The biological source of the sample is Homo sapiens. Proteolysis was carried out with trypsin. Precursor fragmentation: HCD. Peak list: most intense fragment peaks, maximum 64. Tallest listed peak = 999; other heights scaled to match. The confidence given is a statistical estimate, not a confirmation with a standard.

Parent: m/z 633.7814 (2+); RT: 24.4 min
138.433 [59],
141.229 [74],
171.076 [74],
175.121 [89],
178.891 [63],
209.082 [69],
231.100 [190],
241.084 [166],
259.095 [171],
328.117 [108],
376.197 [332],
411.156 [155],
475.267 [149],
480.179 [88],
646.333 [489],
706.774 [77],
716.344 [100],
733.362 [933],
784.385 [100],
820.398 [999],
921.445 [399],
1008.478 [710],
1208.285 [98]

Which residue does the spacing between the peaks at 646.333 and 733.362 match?
Between the peaks lies a gap of 87.029, matching serine (S), for which the residue mass is 87.032.

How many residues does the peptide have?
Residues: 12.

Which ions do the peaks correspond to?
175.121 is y1, 376.197 is y3, 475.267 is y4, 646.333 is y6, 733.362 is y7, 820.398 is y8, 921.445 is y9, 1008.478 is y10, 259.095 is b2, 716.344 is y7-NH3, 241.084 is b2-H2O, 328.117 is b3-H2O, 231.100 is a2

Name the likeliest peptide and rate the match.
EESTSSGNVSNR
Match confidence: high, 99%